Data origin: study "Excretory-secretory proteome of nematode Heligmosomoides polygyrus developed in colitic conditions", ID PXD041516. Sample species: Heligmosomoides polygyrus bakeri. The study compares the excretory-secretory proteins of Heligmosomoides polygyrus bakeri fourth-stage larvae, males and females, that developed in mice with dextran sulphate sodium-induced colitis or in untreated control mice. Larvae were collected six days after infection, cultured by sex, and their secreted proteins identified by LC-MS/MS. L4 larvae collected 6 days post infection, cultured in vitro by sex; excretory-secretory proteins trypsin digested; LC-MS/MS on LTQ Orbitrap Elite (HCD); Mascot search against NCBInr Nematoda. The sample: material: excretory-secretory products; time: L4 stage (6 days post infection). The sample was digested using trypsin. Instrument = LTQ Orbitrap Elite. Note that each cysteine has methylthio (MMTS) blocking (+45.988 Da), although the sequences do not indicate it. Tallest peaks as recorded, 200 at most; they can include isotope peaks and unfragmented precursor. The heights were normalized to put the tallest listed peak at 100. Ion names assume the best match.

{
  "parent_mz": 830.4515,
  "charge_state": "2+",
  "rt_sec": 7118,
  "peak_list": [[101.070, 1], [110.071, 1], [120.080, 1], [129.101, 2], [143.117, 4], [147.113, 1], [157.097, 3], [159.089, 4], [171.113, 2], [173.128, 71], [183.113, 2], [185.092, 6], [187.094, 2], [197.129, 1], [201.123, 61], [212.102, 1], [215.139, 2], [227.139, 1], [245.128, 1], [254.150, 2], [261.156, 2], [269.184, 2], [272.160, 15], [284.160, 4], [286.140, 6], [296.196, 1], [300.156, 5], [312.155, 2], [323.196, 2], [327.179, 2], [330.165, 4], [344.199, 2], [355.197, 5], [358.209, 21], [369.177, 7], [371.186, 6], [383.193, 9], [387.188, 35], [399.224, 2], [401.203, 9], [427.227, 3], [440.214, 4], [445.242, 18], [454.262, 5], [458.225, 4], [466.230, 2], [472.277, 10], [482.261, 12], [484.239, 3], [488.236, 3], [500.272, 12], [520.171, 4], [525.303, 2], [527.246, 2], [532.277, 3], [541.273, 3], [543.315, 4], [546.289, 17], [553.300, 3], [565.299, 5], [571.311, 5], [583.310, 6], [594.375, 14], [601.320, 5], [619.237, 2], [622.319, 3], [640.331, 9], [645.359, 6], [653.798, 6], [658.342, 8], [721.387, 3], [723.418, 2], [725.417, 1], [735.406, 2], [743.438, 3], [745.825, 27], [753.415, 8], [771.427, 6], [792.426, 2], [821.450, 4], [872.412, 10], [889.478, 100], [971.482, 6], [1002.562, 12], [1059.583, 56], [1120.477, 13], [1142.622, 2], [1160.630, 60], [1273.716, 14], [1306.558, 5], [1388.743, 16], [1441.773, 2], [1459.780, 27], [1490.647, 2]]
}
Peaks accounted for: 147.113 = y1 | 261.156 = y2 | 358.209 = y3 | 445.242 = y4 | 546.289 = y5 | 645.359 = y6 | 792.426 = y7 | 889.478 = y8 | 1002.562 = y9 | 1059.583 = y10 | 1160.630 = y11 | 1273.716 = y12 | 1388.743 = y13 | 1459.780 = y14 | 201.123 = b2 | 272.160 = b3 | 387.188 = b4 | 500.272 = b5 | 601.320 = b6 | 658.342 = b7 | 771.427 = b8 | 129.101 = y1-H2O | 427.227 = y4-H2O | 1142.622 = y11-H2O | 1441.773 = y14-H2O | 721.387 = y14-H2O²⁺ | 183.113 = b2-H2O | 254.150 = b3-H2O | 369.177 = b4-H2O | 482.261 = b5-H2O | 583.310 = b6-H2O | 640.331 = b7-H2O | 753.415 = b8-H2O | 173.128 = a2 | 472.277 = a5 | 821.450 = prec-H2O²⁺ | 143.117 = internal VA-CO | 157.097 = internal SP-CO | 171.113 = internal VA | 185.092 = internal SP | 197.129 = internal LT-H2O | 212.102 = internal PN | 215.139 = internal LT | 245.128 = internal PF | 286.140 = internal VAD | 300.156 = internal ADL | 312.155 = internal DLT-H2O | 330.165 = internal DLT | 344.199 = internal PFV | 399.224 = internal VADL | 401.203 = internal ADLT | 532.277 = internal PFVTS | 120.080 = immonium F
Possible peptides:
* TVADLTGLPFVTSPNK | near certain
Modifications: none
Formula: C75H122N18O24
Monoisotopic mass: 1658.8879 Da
Intensity explained: 79%
Bond coverage: 14 of 15
Species: Heligmosomoides polygyrus